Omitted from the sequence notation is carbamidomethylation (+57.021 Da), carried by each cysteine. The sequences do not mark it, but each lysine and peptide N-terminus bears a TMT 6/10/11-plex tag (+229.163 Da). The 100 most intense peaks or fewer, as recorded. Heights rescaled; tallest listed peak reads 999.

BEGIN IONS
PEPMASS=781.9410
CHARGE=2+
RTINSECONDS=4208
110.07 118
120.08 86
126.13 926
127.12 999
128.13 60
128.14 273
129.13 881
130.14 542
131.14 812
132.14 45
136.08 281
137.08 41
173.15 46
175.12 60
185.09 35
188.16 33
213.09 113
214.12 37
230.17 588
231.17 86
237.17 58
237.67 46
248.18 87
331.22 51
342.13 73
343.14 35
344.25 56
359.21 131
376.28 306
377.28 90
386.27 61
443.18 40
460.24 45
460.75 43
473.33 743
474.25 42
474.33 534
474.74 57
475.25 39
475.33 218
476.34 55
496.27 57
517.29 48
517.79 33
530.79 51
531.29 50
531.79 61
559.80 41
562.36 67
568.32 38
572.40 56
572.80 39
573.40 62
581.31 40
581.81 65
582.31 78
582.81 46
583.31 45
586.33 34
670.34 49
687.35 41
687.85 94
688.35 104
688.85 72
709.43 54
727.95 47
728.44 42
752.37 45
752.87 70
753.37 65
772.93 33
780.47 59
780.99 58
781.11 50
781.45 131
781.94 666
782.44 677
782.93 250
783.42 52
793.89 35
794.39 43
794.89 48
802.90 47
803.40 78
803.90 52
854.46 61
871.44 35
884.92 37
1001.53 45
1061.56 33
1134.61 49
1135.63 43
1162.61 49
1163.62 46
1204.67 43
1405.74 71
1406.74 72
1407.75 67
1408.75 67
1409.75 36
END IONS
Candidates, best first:
- EHSSLAFWK [firm]
Mods: only the fixed ones
Molecular formula: C68[13C]8H113N15[15N]2O18
Matched intensity: 57%
Bond coverage: 6 of 8
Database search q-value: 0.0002
From protein: Beta-2-glycoprotein 1 (APOH, P17690)
Organism: Bos taurus
Order not shown by the fragments: L5-A6
Peak labels:
- imm(H), 110.07
- imm(F), 120.08
- reporter ion, 126.13
- reporter ion, 127.12
- reporter ion, 128.13
- reporter ion, 128.14
- reporter ion, 129.13
- reporter ion, 130.14
- reporter ion, 131.14
- reporter ion isotope, 132.14
- whole tag, 230.17
- whole tag isotope, 231.17
- a1+, 331.22
- b1+, 359.21
- y1+, 376.28
- y1+ isotope, 377.28
- b2+, 496.27
- y2+, 562.36
- b4+, 670.34
- y3+, 709.43
- p-H2O++, 772.93
- p++, 781.94
- p++ isotope, 782.44
- b6+, 854.46
- b7+, 1001.53
- y8+, 1204.67

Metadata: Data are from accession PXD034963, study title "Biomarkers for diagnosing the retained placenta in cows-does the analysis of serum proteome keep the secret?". The sample derives from Bos taurus. Conditions of this sample: material: serum; time: 12-24 h after calving; mixed groups: retained placenta and physiologic puerperium samples plus pooled internal standard. Proteins were cut into peptides with trypsin. Acquired on Q Exactive.